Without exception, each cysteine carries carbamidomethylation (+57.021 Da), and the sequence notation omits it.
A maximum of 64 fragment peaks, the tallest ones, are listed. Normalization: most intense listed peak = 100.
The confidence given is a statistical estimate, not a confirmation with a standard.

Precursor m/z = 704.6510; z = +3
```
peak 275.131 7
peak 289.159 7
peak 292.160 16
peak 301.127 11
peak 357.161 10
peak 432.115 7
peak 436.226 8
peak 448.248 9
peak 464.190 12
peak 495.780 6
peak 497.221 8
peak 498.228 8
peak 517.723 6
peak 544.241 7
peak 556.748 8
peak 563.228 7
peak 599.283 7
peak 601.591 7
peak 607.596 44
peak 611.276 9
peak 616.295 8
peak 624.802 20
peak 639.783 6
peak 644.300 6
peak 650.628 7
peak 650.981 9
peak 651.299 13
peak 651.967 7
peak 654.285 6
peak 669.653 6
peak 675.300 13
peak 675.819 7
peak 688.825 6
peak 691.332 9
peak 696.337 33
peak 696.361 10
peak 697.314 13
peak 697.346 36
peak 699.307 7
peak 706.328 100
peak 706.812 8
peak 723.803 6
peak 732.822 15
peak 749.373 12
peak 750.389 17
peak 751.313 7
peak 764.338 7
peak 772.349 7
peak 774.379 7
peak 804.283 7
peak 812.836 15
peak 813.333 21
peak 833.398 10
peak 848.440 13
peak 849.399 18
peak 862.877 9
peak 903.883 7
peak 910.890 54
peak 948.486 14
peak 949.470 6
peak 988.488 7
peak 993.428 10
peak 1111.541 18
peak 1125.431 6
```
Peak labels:
y2 +NR: 289.159
y3 +F: 436.226
y4 +Y: 599.283
y5 +P: 696.337
y6 +H: 833.398
y7 +C: 993.428
y7^2: 497.221
y9^2 +VE: 611.276
y10^2 +Q: 675.300
y11^2 +N(deam): 732.822
y12^2 +C: 812.836
y14^2 +PV: 910.890
y14^3: 607.596
b2 +YK: 292.160
y11-18^2: 723.803
b14-17^2: 903.883
PVCN(deam)QV internal: 699.307
y12^2 isotope: 813.333
Proposed peptide: YKPVCN(deam)QVECHPYFNR
Match confidence: probable, 95%
Other candidates: nothing close
PTMs: deamidation on N6; Molecular formula: C93H134N26O27S2; Calculated mass: 2110.9353 Da; Precursor mass error: -2.0 ppm; Explained intensity: 35%; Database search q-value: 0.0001; From protein: Aldo-keto reductase family 1 member C3 (AKR1C3, P42330); Protein positions: 184-199; Measured neutral mass: 2110.931 Da; Order taken from the database: Y1-K2, P3-V4, V8-E9, N15-R16

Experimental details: In terms of species, the sample is from Homo sapiens. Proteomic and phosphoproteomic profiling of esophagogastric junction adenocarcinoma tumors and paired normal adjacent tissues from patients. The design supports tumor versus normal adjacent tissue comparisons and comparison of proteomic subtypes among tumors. Protease: trypsin. The instrument in this experiment was autoflex.